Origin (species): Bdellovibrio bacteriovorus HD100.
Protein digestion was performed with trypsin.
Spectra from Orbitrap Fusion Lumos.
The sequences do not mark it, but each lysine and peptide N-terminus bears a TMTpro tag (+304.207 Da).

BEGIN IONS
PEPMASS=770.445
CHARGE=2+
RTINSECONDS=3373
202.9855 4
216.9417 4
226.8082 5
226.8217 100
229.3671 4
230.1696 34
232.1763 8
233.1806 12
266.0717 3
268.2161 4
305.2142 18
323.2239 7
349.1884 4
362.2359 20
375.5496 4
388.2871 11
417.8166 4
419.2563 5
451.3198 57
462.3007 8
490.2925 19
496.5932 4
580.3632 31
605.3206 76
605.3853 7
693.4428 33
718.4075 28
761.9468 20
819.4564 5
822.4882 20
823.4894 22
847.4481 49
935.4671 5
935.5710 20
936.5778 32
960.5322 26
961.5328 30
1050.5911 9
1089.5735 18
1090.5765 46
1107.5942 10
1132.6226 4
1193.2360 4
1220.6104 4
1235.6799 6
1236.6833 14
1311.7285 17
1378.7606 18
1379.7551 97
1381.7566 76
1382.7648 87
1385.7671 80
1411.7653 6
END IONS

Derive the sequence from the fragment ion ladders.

Converting the precursor at m/z 770.445 (2+) to neutral mass gives 1538.875 Da.

y ions read from the C-terminal end; the starting point is water plus a proton (19.018):
y1 451.3198: +432.3020 = K(+304.21)
y2 580.3632: +129.0434 = E
y3 693.4428: +113.0796 = L/I
y4 822.4882: +129.0454 = E
y5 935.5710: +113.0828 = L/I
y6 1050.5911: +115.0201 = D
Between the last y ion and the whole peptide (MH+): 489.29 = a gap consistent with A + N, or G + Q, after taking off the terminal +304.21

The b series is read from the N-terminus and starts from a proton (1.007):
b1 362.2359: +361.2286 = G with the terminal +304.21
b2 490.2925: +128.0566 = Q
b3 605.3206: +115.0281 = D
b4 718.4075: +113.0869 = L/I
b5 847.4481: +129.0406 = E
b6 960.5322: +113.0841 = L/I
b7 1089.5735: +129.0413 = E
Taking water and the last b ion from MH+ leaves 432.30 = K(+304.21)

With a calculated mass of 1538.880 Da, GQDLELEK is the matched peptide. The steps do not tell L from I, so the letters chosen there are not shown by the ladders.

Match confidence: 99%
Fragment assignments: 451.3198 (y1 +K), 580.3632 (y2 +E), 693.4428 (y3 +L), 822.4882 (y4 +E), 935.5710 (y5 +L), 1050.5911 (y6 +D), 362.2359 (b1 +G), 490.2925 (b2 +Q), 605.3206 (b3 +D), 718.4075 (b4 +L), 847.4481 (b5 +E), 960.5322 (b6 +L), 1089.5735 (b7 +E), 462.3007 (a2), 819.4564 (a5), 305.2142 (whole tag), 961.5328 (b6 13C)